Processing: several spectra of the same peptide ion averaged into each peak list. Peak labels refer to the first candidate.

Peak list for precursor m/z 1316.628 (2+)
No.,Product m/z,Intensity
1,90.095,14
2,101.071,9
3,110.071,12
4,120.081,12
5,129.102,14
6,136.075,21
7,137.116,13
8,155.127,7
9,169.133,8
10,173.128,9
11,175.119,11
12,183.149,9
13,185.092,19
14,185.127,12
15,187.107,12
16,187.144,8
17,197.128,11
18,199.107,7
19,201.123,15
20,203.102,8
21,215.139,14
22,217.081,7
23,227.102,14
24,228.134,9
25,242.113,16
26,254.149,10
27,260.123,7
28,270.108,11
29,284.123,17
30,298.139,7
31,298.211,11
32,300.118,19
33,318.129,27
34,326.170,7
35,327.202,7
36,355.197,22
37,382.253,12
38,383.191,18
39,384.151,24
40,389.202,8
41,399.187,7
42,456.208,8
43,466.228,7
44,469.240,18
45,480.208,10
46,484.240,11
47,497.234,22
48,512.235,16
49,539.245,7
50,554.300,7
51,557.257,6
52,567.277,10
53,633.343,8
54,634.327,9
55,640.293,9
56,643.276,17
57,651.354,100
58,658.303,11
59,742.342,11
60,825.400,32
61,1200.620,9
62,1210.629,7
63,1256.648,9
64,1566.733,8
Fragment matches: 203.102 (b2 +TT), 318.129 (b3 +D), 185.092 (b2-H2O), 300.118 (b3-H2O), 399.187 (b4-H2O), 557.257 (b6-H2O), 658.303 (b7-H2O)
Likeliest peptide: TTDVTGTIELPEGVEMVM(+43.01)PGDNIK(+43.01) (toss-up, 60%)

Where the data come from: The analysed material came from Escherichia coli. Fragmented by HCD.